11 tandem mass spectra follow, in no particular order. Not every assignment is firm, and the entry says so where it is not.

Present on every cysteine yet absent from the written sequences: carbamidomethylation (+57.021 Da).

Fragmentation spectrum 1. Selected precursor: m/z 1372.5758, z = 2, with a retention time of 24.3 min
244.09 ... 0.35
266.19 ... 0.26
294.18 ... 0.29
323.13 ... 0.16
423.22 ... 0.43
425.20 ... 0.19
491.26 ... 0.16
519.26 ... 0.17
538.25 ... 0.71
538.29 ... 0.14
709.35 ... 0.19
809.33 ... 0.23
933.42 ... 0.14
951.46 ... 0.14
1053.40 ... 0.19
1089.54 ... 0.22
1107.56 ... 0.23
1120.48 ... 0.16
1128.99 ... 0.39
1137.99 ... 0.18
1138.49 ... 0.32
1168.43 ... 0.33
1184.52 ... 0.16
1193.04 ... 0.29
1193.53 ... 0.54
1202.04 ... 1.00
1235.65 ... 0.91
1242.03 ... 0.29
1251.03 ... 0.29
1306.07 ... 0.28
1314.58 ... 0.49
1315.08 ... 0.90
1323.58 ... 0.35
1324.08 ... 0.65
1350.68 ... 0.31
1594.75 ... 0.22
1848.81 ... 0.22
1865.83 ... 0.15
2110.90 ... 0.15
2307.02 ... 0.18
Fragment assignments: y_3 (425.20), y_4 (538.29), y_6 (709.35), y_8 (951.46), y_9 (1107.56), y_10 (1235.65), y_11 (1350.68), y_13 (1594.75), y_21^2 (1251.03), b_2 (244.09), y_9-H2O (1089.54), y_16-H3PO4 (1865.83), y_16-H3PO4^2 (933.42), y_21-H3PO4^2 (1202.04), b_3-H2O (323.13), b_5-H2O (519.26), parent-H3PO4^2 (1323.58), int(PPV) (294.18), int(PPVE) (423.22), int(PPVED) (538.25), parent-H3PO4^2 13C (1324.08)
First choice: ENPPVEDS[+79.9663]SDEDDKRNQGNLYDK [uncertain]; or ENPPVEDSS[+79.9663]DEDDKRNQGNLYDK [uncertain]
The doubt is over which residue is modified.

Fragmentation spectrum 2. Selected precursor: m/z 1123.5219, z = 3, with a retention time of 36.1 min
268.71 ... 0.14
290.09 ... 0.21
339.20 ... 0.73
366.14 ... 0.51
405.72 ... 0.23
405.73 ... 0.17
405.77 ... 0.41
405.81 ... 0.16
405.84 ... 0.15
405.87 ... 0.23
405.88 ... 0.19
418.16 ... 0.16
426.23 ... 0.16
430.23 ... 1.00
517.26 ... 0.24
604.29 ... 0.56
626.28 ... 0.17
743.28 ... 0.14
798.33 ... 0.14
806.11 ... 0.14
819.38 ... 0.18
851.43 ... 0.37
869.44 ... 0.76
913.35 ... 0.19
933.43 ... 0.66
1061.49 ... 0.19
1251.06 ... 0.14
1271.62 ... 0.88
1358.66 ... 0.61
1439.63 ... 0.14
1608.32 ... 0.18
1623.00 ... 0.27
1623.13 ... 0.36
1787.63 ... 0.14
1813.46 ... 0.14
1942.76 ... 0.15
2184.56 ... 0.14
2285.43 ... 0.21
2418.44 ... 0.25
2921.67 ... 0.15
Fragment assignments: y_4 (430.23), y_5 (517.26), y_6 (604.29), y_8 (819.38), y_9 (933.43), y_10 (1061.49), y_12 (1271.62), y_13 (1358.66), b_4 (418.16), b_8 (869.44), b_8-H2O (851.43), int(PLQ) (339.20), int(QSPL) (426.23), int(PQSSPE) (626.28)
First choice: DSQSPLQIPQSSPEGDDTQSPLQNSQSSPEGK [probable]
Precursor error: +4.5 ppm
Cleavages seen: 10 of 31

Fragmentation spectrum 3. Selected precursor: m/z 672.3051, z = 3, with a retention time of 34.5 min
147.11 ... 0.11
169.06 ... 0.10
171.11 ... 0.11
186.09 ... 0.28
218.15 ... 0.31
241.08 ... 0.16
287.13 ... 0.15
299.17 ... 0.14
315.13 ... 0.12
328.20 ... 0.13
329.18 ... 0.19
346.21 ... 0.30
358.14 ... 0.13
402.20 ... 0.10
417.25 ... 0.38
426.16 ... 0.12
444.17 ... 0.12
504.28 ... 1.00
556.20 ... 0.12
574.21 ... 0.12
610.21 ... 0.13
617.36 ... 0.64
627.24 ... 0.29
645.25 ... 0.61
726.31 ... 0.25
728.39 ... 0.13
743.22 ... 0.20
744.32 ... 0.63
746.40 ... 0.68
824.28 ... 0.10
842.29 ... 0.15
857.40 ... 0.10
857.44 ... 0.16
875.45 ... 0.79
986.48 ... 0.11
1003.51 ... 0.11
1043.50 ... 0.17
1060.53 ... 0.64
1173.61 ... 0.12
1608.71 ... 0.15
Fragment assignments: y_1 (147.11), y_2 (218.15), y_3 (346.21), y_4 (417.25), y_5 (504.28), y_6 (617.36), y_7 (746.40), y_8 (875.45), y_9 (1003.51), y_10 (1060.53), y_11 (1173.61), b_7 (743.22), b_8 (842.29), y_3-H2O (328.20), y_3-NH3 (329.18), y_7-H2O (728.39), y_8-H2O (857.44), y_9-NH3 (986.48), y_10-NH3 (1043.50), b_4-H3PO4 (358.14), b_6-H3PO4 (574.21), b_7-H3PO4 (645.25), b_8-H3PO4 (744.32), b_8-H2O (824.28), b_9-H3PO4 (857.40), int(AV) (171.11), int(GQ) (186.09), int(SAQ) (287.13), int(LGQ) (299.17), int(GQE) (315.13), int(GQEE) (444.17)
First choice: S[+79.9663]NSSSEAVLGQEELSAQAK [uncertain]; or SNSS[+79.9663]SEAVLGQEELSAQAK [outside chance]; or SNS[+79.9663]SSEAVLGQEELSAQAK [outside chance]; or SNSSS[+79.9663]EAVLGQEELSAQAK [outside chance]
The doubt is over which residue is modified.

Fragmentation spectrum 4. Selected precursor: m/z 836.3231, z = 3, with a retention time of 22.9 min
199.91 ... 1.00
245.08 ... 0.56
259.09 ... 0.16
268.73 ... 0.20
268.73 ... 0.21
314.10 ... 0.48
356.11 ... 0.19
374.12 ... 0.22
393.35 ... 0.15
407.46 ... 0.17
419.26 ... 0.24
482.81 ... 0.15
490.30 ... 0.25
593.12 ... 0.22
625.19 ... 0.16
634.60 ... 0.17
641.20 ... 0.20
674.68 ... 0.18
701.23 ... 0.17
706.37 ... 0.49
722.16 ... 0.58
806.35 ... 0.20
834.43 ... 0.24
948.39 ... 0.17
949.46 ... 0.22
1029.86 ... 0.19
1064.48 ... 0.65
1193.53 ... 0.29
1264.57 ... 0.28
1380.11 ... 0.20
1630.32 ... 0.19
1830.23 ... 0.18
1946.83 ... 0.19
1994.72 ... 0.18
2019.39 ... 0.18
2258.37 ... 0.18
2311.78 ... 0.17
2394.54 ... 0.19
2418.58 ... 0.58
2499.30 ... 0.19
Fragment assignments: y_4 (419.26), y_5 (490.30), y_7 (706.37), y_8 (834.43), y_9 (949.46), y_10 (1064.48), y_11 (1193.53), y_12 (1264.57), y_17^2 (948.39), int(EDE-H2O) (356.11), int(EDE) (374.12)
First choice: LSS[+79.9663]EDEEEDEAEDDQSEASGKK [uncertain]; or LS[+79.9663]SEDEEEDEAEDDQSEASGKK [uncertain]
The doubt is over which residue is modified.

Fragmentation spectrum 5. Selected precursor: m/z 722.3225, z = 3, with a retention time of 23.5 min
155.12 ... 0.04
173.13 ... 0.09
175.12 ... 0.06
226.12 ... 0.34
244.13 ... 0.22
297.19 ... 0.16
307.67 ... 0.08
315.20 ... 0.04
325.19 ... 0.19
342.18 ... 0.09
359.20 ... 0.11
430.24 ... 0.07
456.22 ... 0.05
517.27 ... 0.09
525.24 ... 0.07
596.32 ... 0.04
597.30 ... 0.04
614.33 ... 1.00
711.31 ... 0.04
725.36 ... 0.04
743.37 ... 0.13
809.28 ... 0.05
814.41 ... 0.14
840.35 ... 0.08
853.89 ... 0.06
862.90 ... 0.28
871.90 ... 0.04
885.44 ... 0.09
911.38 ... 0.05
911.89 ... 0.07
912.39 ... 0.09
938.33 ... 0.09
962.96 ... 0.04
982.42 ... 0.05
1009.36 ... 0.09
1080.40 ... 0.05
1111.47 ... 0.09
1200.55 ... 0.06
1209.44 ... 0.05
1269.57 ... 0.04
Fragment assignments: y_1 (175.12), y_6^2 (359.20), y_7-H2O (814.41), y_8-H2O (885.44), b_15-H3PO4^2 (853.89)
First choice: T[+79.9663]LIT[+79.9663]KGCQAEADRAEVSR [uncertain]; or T[+79.9663]LITKGCQAEADRAEVS[+79.9663]R [outside chance]; or TLIT[+79.9663]KGCQAEADRAEVS[+79.9663]R [outside chance]
The doubt is over which residue is modified.

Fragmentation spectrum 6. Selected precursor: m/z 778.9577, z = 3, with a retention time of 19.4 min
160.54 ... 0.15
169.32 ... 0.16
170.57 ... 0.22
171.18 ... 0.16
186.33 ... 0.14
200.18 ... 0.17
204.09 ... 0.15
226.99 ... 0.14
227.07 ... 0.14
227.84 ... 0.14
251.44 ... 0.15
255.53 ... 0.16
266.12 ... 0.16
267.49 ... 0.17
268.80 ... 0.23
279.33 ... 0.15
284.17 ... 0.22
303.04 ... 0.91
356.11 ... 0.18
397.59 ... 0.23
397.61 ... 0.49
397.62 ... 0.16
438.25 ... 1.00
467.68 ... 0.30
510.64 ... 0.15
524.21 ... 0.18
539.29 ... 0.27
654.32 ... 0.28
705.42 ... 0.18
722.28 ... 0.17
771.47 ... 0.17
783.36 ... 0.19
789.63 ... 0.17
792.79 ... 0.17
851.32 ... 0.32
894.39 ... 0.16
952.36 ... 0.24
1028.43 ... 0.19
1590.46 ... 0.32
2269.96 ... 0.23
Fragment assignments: y_2 (284.17), y_4 (438.25), y_5 (539.29), y_6 (654.32), y_7 (783.36), b_2 (266.12), b_4 (524.21), y_8-H2O (894.39), b_6-H3PO4 (722.28), b_7-H3PO4 (851.32), b_8-H3PO4 (952.36)
First choice: HQEEES[+79.9663]ETEEDEEDTPGHK [favoured]; or HQEEESET[+79.9663]EEDEEDTPGHK [outside chance]
The doubt is over which residue is modified.

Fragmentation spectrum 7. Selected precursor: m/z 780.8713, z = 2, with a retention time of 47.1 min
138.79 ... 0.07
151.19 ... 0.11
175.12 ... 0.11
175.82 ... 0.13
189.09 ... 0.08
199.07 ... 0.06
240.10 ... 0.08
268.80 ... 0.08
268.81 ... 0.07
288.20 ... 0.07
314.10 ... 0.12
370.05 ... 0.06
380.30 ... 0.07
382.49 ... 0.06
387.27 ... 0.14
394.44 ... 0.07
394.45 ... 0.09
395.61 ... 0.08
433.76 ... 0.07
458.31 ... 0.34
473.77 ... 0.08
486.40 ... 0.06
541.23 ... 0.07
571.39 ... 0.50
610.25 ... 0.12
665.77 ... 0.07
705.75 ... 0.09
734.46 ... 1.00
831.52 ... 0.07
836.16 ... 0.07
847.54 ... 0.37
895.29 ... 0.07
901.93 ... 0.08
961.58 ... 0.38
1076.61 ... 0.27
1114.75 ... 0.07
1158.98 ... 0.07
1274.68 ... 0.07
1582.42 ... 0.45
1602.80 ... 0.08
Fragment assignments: y_1 (175.12), y_2 (288.20), y_3 (387.27), y_4 (458.31), y_5 (571.39), y_6 (734.46), y_7 (847.54), y_8 (961.58), y_9 (1076.61), b_2 (189.09), y_11-H3PO4 (1274.68)
First choice: TSS[+79.9663]EDNLYLAVLR [probable]
Precursor error: +3.1 ppm
Cleavages seen: 10 of 12

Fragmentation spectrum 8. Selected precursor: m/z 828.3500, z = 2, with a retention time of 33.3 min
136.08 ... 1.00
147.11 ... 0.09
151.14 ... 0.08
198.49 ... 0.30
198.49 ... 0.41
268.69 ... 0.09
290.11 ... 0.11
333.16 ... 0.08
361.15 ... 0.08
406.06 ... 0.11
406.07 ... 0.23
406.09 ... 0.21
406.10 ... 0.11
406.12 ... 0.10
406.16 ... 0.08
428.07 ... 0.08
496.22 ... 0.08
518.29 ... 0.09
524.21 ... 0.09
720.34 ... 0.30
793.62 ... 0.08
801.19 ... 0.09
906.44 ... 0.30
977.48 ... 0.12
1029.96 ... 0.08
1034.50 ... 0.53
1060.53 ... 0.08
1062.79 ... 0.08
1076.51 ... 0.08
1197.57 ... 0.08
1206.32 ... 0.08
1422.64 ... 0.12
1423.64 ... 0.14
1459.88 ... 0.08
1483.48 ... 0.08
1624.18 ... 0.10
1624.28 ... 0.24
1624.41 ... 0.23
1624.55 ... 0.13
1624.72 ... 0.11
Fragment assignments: y_1 (147.11), y_4 (518.29), y_6 (720.34), y_8 (906.44), y_9 (977.48), y_10 (1034.50), y_11 (1197.57), b_3-H3PO4 (290.11), b_4-H3PO4 (361.15), b_5-H3PO4 (524.21), Y immonium (136.08)
First choice: YS[+79.9663]GAYGASVSDEELK [secure]
Precursor error: +5.5 ppm
Cleavages seen: 7 of 14

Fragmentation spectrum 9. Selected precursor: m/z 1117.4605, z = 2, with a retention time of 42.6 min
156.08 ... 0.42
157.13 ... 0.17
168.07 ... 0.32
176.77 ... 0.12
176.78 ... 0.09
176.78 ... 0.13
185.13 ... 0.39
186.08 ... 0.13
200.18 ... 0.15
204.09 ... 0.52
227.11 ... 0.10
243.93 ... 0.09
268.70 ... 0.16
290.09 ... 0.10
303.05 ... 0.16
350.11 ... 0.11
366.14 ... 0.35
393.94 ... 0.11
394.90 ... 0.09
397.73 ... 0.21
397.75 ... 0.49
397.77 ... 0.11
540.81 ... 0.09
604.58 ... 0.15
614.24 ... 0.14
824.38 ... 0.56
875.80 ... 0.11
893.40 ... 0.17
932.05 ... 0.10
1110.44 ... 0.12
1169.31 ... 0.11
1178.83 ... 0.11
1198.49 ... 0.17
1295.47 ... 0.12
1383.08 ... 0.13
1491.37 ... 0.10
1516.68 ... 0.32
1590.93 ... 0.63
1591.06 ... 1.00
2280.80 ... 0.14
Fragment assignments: y_1 (156.08), y_2 (227.11), y_5 (614.24), y_7 (824.38), y_11 (1295.47), b_2 (185.13), y_8-H3PO4 (893.40), a_2 (157.13)
First choice: ALASNTSFFSGCS[+79.9663]PIEEEAH [probable]
Precursor error: +1.3 ppm
Cleavages seen: 6 of 19

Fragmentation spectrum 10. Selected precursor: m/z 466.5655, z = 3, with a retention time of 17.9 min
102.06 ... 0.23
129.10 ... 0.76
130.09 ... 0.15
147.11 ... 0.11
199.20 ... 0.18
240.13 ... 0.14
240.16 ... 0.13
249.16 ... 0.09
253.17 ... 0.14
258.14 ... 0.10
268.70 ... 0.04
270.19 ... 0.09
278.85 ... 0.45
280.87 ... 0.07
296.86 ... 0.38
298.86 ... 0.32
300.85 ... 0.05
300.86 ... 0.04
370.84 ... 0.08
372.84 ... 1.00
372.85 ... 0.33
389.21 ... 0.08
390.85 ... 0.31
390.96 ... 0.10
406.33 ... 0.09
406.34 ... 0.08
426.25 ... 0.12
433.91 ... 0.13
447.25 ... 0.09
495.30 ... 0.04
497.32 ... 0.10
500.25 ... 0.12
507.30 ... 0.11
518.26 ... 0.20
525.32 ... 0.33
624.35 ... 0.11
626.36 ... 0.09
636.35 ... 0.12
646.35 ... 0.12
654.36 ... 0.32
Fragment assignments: y_1 (147.11), y_3 (389.21), y_4 (518.26), y_5 (646.35), b_2 (270.19), y_1-H2O (129.10), y_1-NH3 (130.09), y_2-NH3 (258.14), y_4-H2O (500.25), b_2-NH3 (253.17), b_4-H3PO4 (426.25), b_5-H3PO4 (525.32), b_6-H3PO4 (654.36), parent-H3PO4^3 (433.91), E immonium (102.06)
First choice: IRSS[+79.9663]VEKENQK [favoured]; or IRS[+79.9663]SVEKENQK [outside chance]
The doubt is over which residue is modified.

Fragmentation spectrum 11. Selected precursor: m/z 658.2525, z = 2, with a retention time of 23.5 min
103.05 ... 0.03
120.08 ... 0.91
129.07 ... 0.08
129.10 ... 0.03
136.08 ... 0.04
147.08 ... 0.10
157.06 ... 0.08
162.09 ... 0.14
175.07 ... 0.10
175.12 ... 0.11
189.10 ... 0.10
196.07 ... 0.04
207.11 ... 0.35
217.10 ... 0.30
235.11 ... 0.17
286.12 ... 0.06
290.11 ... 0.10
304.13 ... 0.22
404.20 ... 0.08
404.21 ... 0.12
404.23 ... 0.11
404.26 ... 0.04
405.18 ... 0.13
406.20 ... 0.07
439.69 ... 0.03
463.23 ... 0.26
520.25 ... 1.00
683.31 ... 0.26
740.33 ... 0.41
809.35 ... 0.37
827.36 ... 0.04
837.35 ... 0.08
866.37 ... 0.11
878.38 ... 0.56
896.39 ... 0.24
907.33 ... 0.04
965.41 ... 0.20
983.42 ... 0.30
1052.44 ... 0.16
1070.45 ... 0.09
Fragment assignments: y_1 (175.12), y_4 (406.20), y_5 (463.23), y_6 (520.25), y_7 (683.31), y_8 (740.33), y_9 (907.33), b_2 (235.11), y_9-H3PO4 (809.35), y_9-H3PO4^2 (405.18), y_10-H3PO4 (896.39), y_11-H3PO4 (983.42), y_12-H3PO4 (1070.45), b_2-H2O (217.10), b_3-H2O (304.13), a_2 (207.11), int(SS-CO) (147.08), int(SS-H2O) (157.06), int(SS) (175.07), F immonium (120.08), Y immonium (136.08)
First choice: FSSSS[+79.9663]GYGGGSSR [secure]
Precursor error: +2.0 ppm
Cleavages seen: 8 of 12

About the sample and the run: Species: Homo sapiens. The study examines how two DNA damaging agents, etoposide and hydroxyurea, change the phosphorylation of the NF-kB subunit RelA and its binding partners over time in U2OS cells. HA-tagged RelA was immunoprecipitated from cells treated for 30, 60 or 120 min or from DMSO controls, in three biological replicates, and phosphopeptides were quantified label-free. Anti-HA immunoprecipitation of HA-RelA from U2OS lysates, trypsin digestion, TiO2 phosphopeptide enrichment; nanoLC C18 80 min gradient on Q Exactive HF, DDA top 10; Progenesis QI label-free, MASCOT/Proteome Discoverer search. Protease used: trypsin. Instrument: Q Exactive HF; fragmentation: CID.